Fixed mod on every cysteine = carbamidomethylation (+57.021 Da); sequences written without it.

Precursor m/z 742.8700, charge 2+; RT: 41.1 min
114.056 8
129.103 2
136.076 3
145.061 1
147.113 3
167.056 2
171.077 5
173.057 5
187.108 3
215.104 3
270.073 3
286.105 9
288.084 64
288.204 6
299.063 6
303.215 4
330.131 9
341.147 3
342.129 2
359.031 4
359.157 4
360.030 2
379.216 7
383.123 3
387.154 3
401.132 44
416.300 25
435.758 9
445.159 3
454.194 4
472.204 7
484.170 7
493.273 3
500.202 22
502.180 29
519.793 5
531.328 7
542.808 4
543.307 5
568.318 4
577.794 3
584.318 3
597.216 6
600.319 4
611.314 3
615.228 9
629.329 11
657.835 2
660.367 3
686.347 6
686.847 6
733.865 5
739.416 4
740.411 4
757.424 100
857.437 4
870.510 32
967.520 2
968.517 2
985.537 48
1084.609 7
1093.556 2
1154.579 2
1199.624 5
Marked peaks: 147.113 (y1), 303.215 (y2), 416.300 (y3), 531.328 (y4), 660.367 (y5), 757.424 (y6), 379.216 (y6^2), 870.510 (y7), 435.758 (y7^2), 985.537 (y8), 493.273 (y8^2), 1084.609 (y9), 542.808 (y9^2), 1199.624 (y10), 600.319 (y10^2), 657.835 (y11^2), 686.347 (y12^2), 114.056 (b1), 171.077 (b2), 286.105 (b3), 401.132 (b4), 500.202 (b5), 615.228 (b6), 129.103 (y1-H2O), 739.416 (y6-H2O), 967.520 (y8-H2O), 968.517 (y8-NH3), 383.123 (b4-H2O), 597.216 (b6-H2O), 472.204 (a5), 733.865 (prec-H2O^2), 145.061 (internal GD-CO), 173.057 (internal GD), 187.108 (internal DV-CO), 215.104 (internal DV), 288.084 (internal GDD), 330.131 (internal DDV), 342.129 (internal PED), 387.154 (internal GDDV), 445.159 (internal DDVD), 611.314 (internal PEDLR), 543.307 (y9^2 iso1), 686.847 (y12^2 iso1)
Candidates:
1. [Acetyl]-AGDDVDLPEDLRK | 99%
Modified residues: acetylation on the N-terminus
Chemical formula: C62H101N17O25
Calculated monoisotopic mass: 1483.7155 Da
Error: +6.7 ppm
Share of listed intensity explained: 82%
Residues the ladder does not order: none

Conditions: organism=Homo sapiens. Fragmented using HCD.